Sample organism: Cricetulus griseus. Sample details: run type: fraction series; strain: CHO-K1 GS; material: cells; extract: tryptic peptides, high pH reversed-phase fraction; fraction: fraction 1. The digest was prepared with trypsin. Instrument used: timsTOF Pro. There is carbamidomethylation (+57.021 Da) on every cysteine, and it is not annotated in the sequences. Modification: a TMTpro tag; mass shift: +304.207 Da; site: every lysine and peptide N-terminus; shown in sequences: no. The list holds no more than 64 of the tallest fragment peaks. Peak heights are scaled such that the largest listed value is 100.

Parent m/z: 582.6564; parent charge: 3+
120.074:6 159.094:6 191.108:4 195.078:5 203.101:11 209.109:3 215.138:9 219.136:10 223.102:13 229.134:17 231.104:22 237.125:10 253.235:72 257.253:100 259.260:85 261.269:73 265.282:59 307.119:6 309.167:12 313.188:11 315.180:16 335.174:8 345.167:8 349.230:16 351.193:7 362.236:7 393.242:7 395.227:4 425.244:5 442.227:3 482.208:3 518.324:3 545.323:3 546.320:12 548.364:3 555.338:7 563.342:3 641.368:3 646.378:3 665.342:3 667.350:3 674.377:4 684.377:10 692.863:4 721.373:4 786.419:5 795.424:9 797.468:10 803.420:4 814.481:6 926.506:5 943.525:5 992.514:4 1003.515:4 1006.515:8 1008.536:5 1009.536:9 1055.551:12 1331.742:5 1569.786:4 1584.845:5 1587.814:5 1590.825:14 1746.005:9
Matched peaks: 814.48 y6; 943.53 y7; 692.86 y11^2; 362.24 b1; 546.32 b3; 674.38 b4; 803.42 b5; 786.42 b11^2; 555.34 y4-NH3; 684.38 y5-NH3; 797.47 y6-NH3; 926.51 y7-NH3; 1055.55 y8-NH3; 518.32 a3; 646.38 a4
Candidate: GPSQEELEIQRR - 0.80
Precursor neutral mass: 1744.947 Da